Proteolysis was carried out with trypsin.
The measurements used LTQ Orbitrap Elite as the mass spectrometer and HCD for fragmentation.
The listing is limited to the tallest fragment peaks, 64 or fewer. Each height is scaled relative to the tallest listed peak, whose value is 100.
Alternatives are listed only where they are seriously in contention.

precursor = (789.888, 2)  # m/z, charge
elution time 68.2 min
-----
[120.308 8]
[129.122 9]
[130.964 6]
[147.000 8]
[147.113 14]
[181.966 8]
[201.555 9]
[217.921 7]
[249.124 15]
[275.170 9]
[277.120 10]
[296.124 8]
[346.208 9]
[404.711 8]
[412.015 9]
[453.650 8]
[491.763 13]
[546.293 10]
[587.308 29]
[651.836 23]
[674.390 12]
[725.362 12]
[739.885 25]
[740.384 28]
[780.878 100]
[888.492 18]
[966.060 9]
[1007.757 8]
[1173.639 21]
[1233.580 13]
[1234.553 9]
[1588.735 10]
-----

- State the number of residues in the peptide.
  Number of residues: 13.

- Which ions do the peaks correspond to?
  147.113	y1
275.170	y2
346.208	y3
546.293	y5
674.390	y6
888.492	y8
1173.639	y10
587.308	y10++
651.836	y11++
725.362	y12++
277.120	b2
1233.580	b10
249.124	a2
780.878	p-H2O++

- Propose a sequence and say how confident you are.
  EFEGK[Succinyl]VDKAEAQK
How sure: confident, 99%
Could also be: nothing close

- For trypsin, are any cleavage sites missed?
  The enzyme failed to cut after K8, giving a count of 1.

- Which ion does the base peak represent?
  That peak, m/z 780.878, is p-H2O++: the whole peptide after loss of water.